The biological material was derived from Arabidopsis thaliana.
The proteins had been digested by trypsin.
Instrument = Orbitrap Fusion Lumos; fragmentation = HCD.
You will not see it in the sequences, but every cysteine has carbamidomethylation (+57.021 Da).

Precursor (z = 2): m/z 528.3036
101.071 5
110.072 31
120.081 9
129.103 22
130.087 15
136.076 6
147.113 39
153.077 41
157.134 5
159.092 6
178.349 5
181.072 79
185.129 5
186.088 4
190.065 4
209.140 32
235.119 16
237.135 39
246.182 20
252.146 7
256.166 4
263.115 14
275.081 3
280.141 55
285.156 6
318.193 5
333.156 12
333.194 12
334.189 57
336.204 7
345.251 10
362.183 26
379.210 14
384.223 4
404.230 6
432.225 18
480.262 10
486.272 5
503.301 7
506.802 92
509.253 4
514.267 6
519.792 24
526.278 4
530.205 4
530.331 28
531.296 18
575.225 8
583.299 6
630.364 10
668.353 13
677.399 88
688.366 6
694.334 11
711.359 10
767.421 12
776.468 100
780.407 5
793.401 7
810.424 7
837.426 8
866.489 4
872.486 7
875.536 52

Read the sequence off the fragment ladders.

A neutral mass of 1054.593 Da follows from the precursor at m/z 528.3036 with charge 2+.

The y series is read from the C-terminus and starts from water plus a proton (19.018):
y1 147.113: +128.095 = K
y2 246.182: +99.069 = V
y3 345.251: +99.069 = V
y5 530.331: +185.080 = a gap (could be A + N, or G + Q, in either order)
y6 677.399: +147.068 = F
y7 776.468: +99.069 = V
y8 875.536: +99.068 = V
Last y ion to MH+: 180.06 = H with the terminal +43.01

For the b series, read from the N-terminus and start from a proton (1.007):
b1 181.072: +180.065 = H with the terminal +43.01
b2 280.141: +99.069 = V
b3 379.210: +99.069 = V
b4 526.278: +147.068 = F
b5 583.299: +57.021 = G
b6 711.359: +128.060 = Q
b7 810.424: +99.065 = V
Last b ion to whole peptide (MH+, less water): 227.17 = a gap (could be K + V, in either order)

For the matched peptide, [Carbamyl]-HVVFGQVVK, the calculated mass is 1054.592 Da.

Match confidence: probable
Ions assigned: 147.113 -> y1, 246.182 -> y2, 345.251 -> y3, 530.331 -> y5, 677.399 -> y6, 776.468 -> y7, 875.536 -> y8, 181.072 -> b1, 280.141 -> b2, 379.210 -> b3, 526.278 -> b4, 583.299 -> b5, 711.359 -> b6, 810.424 -> b7, 129.103 -> y1-H2O, 130.087 -> y1-NH3, 694.334 -> b6-NH3, 793.401 -> b7-NH3, 153.077 -> a1, 252.146 -> a2, 519.792 -> p-NH3++, 186.088 -> internal GQ, 285.156 -> internal GQV, 333.156 -> internal FGQ, 384.223 -> internal GQVV, 432.225 -> internal VFGQ, 101.071 -> imm Q, 110.072 -> imm H, 120.081 -> imm F